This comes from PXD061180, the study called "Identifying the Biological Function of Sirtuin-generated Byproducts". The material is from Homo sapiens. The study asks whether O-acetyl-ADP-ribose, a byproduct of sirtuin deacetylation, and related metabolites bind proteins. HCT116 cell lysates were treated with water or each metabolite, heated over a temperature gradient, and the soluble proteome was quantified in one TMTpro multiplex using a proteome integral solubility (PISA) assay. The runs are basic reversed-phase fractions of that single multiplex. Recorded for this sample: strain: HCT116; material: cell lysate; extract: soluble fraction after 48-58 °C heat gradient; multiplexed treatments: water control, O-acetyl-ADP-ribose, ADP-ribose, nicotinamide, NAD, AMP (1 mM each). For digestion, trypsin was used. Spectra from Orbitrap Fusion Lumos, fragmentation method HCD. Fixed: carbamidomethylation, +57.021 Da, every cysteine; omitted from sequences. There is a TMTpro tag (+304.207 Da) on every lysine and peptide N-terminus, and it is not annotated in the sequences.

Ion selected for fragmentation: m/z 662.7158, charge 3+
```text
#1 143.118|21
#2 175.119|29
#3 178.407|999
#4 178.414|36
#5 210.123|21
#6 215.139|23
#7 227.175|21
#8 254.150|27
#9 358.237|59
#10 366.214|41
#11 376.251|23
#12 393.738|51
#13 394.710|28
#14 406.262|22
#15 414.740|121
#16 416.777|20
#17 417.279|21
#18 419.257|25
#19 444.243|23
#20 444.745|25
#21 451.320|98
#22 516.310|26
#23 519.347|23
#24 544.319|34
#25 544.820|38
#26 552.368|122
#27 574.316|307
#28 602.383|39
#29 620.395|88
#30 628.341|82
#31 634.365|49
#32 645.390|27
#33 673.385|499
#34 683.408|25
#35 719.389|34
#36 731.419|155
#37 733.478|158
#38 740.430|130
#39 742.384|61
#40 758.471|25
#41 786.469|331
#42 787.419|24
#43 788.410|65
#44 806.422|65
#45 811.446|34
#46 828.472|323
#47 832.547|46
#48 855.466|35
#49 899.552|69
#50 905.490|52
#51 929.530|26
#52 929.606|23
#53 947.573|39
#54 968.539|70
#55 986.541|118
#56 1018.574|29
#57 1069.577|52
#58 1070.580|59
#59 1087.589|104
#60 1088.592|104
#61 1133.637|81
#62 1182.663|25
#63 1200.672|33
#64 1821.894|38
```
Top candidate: PGDVILTGTPPGVGVFR, 0.99
Formula: C85[13C]7H149N21[15N]2O25 | Calculated mass: 1985.1271 Da | Mass error: -0.7 ppm | Share of listed intensity explained: 48% | Cleavages seen: 9 of 16 | Observed mass: 1985.126 Da
Annotated peaks: 175.119 (y1); 215.139 (int. LT); 227.175 (int. IL); 254.150 (int. PGV); 366.214 (y7²⁺); 414.740 (y8²⁺); 574.316 (b3); 634.365 (y6); 645.390 (a4); 673.385 (b4); 731.419 (y7); 758.471 (a5); 786.469 (b5); 811.446 (y8-NH3); 828.472 (y8); 899.552 (b6); 968.539 (y10-H2O); 986.541 (y10); 1069.577 (y11-H2O); 1070.580 (y11-H2O iso1); 1087.589 (y11); 1088.592 (y11 iso1); 1182.663 (y12-H2O); 1200.672 (y12)